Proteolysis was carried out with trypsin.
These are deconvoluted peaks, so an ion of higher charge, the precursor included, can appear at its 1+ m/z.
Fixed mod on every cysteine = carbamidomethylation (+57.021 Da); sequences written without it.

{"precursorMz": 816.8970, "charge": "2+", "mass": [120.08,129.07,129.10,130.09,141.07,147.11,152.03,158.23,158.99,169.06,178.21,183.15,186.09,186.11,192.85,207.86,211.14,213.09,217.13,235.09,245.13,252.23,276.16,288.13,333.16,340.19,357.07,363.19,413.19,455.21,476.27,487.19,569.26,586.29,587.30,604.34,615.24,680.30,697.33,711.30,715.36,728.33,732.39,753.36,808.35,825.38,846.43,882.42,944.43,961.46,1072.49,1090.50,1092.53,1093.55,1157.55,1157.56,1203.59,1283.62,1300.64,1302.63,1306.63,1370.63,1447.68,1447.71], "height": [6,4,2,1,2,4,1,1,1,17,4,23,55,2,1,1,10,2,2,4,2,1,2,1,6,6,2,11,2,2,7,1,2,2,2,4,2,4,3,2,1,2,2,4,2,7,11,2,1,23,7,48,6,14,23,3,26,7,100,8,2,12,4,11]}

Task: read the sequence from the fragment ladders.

The precursor at m/z 816.8970, charge 2+, has a neutral mass of 1631.779 Da.

Start at 19.018 (water plus a proton) and follow the y series from the C-terminus:
y1 147.11: +128.09 = K
y2 276.16: +129.05 = E
y3 363.19: +87.03 = S
y4 476.27: +113.08 = L/I
y5 604.34: +128.07 = Q
y6 732.39: +128.05 = Q
y7 846.43: +114.04 = N
y8 961.46: +115.03 = D
y9 1090.50: +129.04 = E
y10 1203.59: +113.09 = L/I
y11 1300.64: +97.05 = P
y12 1447.71: +147.07 = F
Final y -> MH+: 185.08 = a mass that would fit A + N, or G + Q

Take a proton (1.007) as the start and read the b series from the N-terminus:
b2 186.09: +185.08 = a mass that would fit A + N, or G + Q
b3 333.16: +147.07 = F

Combined: [185.08]FPLEDNQQLSEK. These steps give only the mass of each gap. Read L as L or I.

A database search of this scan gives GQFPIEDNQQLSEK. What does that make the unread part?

185.08: GQ, 185.080 by calculation
The peptide's calculated mass is 1631.779 Da.

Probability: 0.99
Peak identities: 120.08: immonium F, 129.10: y1-H2O, 130.09: y1-NH3, 147.11: y1, 169.06: b2-NH3, 183.15: internal PI-CO, 186.09: b2, 211.14: internal PI, 217.13: internal FP-CO, 245.13: internal FP, 276.16: y2, 333.16: b3, 340.19: internal PIE, 363.19: y3, 413.19: b4-NH3, 455.21: internal PIED, 476.27: y4, 587.30: y5-NH3, 604.34: y5, 715.36: y6-NH3, 732.39: y6, 846.43: y7, 944.43: y8-NH3, 961.46: y8, 1072.49: y9-H2O, 1090.50: y9, 1203.59: y10, 1283.62: y11-NH3, 1300.64: y11, 1447.71: y12